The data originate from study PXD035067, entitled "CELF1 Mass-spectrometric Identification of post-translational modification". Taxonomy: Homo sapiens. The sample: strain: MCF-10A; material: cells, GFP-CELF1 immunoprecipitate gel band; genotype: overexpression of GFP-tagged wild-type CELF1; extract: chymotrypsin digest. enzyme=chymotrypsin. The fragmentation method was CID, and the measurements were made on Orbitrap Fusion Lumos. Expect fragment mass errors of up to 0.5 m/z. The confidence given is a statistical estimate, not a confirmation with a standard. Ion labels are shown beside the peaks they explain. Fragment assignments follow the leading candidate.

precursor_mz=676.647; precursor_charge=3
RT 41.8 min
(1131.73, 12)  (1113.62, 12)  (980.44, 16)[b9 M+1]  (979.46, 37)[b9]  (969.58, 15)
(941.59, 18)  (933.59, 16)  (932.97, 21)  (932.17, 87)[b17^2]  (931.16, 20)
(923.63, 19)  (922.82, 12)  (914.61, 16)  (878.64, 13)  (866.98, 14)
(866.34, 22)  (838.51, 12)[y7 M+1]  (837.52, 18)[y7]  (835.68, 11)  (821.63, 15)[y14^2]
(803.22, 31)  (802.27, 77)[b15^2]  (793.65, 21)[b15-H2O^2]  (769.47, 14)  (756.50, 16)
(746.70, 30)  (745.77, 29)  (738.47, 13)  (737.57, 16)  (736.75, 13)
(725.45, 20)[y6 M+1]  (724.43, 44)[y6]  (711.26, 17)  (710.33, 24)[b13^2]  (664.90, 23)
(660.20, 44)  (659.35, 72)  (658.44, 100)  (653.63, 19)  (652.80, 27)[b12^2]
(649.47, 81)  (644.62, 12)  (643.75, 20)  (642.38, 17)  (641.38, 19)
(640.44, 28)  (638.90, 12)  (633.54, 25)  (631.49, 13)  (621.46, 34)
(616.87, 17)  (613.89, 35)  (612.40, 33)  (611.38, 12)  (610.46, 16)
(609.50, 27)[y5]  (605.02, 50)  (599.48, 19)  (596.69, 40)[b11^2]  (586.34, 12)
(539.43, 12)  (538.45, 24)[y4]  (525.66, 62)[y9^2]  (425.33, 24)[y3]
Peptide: N[Deamidated]GTLDHPDQPDLDAIKMF - 95%
PTMs: deamidation on N1
Calculated monoisotopic mass: 2026.9306 Da
Intensity explained: 34%
Backbone bonds with an ion: 8 of 17
Protein match: CUGBP Elav-like family member 1 (CELF1, Q92879)
Position in protein: 2-19
Measured neutral mass: 2026.919 Da
Residues the ladder does not order: N1-L4, D5-Q9, P10-D11, K16-M17